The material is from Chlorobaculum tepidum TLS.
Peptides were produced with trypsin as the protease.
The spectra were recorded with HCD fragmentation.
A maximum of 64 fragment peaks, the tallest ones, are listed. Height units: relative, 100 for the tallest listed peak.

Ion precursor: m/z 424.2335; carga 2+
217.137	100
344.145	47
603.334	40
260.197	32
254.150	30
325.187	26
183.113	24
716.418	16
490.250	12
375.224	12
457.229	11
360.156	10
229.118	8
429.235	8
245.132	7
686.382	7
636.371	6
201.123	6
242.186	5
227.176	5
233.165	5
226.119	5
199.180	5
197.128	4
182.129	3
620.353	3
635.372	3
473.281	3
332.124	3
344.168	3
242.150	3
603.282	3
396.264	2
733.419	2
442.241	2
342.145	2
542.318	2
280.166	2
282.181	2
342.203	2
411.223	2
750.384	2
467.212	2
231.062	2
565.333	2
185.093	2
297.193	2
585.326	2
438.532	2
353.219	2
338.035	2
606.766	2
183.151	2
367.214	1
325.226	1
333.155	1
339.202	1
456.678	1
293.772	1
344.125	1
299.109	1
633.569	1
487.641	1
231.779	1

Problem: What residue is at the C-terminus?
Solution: Lysine, written K.

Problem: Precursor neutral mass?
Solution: Evaluating 2 × (m/z − 1.00728) gives 846.452 Da.

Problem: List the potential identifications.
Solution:
1) MILDDLK	99%

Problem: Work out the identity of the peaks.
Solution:
mz,ion
260.197,y2
375.224,y3
490.250,y4
603.334,y5
716.418,y6
245.132,b2
242.186,y2-H2O
585.326,y5-H2O
217.137,a2
199.180,internal-IL-CO
201.123,internal-LD-CO
227.176,internal-IL
229.118,internal-LD
231.062,internal-DD
342.203,internal-ILD
344.145,internal-LDD
457.229,internal-ILDD

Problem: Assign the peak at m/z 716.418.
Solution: The peak at m/z 716.418 is the ion y6, which here means the last 6 residues (ILDDLK), charge 1+.

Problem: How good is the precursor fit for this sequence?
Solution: Theory gives m/z 424.2333; the error is then +0.4 ppm.

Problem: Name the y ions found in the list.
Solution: y2, y3, y4, y5 and y6.